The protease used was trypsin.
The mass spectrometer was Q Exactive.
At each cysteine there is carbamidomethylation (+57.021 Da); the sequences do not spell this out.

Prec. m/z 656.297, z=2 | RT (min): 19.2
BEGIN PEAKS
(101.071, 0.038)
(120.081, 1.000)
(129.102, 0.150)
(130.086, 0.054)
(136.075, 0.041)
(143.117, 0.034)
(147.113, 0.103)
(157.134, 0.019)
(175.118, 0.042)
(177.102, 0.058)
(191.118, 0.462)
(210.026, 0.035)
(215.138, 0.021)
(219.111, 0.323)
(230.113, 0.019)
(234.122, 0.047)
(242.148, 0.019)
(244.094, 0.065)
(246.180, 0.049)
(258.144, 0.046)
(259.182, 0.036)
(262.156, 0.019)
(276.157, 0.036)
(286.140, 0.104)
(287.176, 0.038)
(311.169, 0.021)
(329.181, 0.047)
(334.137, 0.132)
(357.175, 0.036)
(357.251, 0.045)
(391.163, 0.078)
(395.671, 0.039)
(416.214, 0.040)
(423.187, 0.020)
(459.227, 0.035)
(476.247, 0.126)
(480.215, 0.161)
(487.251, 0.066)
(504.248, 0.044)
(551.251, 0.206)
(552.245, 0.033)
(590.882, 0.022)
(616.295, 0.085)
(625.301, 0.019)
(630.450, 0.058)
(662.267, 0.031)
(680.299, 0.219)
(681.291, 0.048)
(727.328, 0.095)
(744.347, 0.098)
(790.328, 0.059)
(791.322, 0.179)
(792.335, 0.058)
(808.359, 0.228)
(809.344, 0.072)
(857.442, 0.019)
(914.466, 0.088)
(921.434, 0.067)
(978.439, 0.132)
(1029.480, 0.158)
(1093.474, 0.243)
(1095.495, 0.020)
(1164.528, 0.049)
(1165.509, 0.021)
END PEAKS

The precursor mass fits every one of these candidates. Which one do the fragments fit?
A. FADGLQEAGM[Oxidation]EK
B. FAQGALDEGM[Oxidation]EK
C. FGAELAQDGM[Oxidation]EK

Best fit: A
b and y ions matched in the spectrum: 15 for A, 7 for B and 5 for C.

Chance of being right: 0.99
Interpreted peaks:
147.113 y1
276.157 y2
423.187 y3
480.215 y4
551.251 y5
680.299 y6
808.359 y7
921.434 y8
978.439 y9
1093.474 y10
1164.528 y11
219.111 b2
334.137 b3
391.163 b4
504.248 b5
129.102 y1-H2O
130.086 y1-NH3
258.144 y2-H2O
416.214 y4-CH4SO
487.251 y5-CH4SO
616.295 y6-CH4SO
790.328 y7-H2O
791.322 y7-NH3
395.671 y7-H2O(2+)
857.442 y8-CH4SO
914.466 y9-CH4SO
191.118 a2
244.094 ADG internal
286.140 DGL internal
101.071 imm. Q
120.081 imm. F